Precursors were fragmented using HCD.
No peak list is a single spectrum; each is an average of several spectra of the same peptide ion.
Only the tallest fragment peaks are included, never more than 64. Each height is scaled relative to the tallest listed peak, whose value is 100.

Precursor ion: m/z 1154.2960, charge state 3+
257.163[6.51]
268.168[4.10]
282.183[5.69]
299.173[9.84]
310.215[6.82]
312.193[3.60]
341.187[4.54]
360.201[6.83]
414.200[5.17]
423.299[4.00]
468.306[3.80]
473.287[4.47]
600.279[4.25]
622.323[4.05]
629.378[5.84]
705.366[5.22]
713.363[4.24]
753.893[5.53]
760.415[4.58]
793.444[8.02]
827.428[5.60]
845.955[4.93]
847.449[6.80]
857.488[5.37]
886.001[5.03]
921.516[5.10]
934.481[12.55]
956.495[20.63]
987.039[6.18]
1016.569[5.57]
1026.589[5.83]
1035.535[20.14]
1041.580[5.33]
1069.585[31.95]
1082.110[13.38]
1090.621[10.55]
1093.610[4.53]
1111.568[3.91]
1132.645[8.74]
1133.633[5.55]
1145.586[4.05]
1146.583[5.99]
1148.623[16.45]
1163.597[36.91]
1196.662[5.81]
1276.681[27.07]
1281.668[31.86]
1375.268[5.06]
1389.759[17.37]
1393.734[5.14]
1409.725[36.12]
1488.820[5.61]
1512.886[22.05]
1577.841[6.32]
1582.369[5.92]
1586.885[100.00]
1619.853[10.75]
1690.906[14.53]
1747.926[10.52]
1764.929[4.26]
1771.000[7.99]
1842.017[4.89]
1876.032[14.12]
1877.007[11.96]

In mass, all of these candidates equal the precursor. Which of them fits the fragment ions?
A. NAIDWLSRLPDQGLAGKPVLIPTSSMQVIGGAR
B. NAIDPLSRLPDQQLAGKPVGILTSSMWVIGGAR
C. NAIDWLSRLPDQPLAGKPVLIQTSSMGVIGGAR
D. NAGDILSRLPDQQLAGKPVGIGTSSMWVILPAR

C; NAIDWLSRLPDQPLAGKPVLIQTSSMGVIGGAR. Matches (b and y ions) = 15 for A, 4 for B, 36 for C and 2 for D.

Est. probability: 99%
Interpreted peaks:
  360.201 y4
  473.287 y5
  629.378 y7
  760.415 y8
  847.449 y9
  934.481 y10
  1035.535 y11
  1163.597 y12
  1276.681 y13
  1389.759 y14
  1488.820 y15
  793.444 y16 2+
  857.488 y17 2+
  1771.000 y18
  886.001 y18 2+
  1842.017 y19
  921.516 y19 2+
  1026.589 y21 2+
  1090.621 y22 2+
  1196.662 y24 2+
  299.173 b3
  414.200 b4
  600.279 b5
  713.363 b6
  956.495 b8
  1069.585 b9
  1281.668 b11
  1409.725 b12
  705.366 b12 2+
  753.893 b13 2+
  1619.853 b14
  1690.906 b15
  845.955 b15 2+
  1747.926 b16
  1876.032 b17
  987.039 b18 2+
  1145.586 y12-H2O
  1082.110 y22-NH3 2+
  1041.580 a9
  1148.623 prec-NH3 3+
  257.163 internal-AGK
  282.183 internal-PLA
  310.215 internal-PVL
  423.299 internal-PVLI
  622.323 internal-PDQPLA
  1877.007 b17 isotope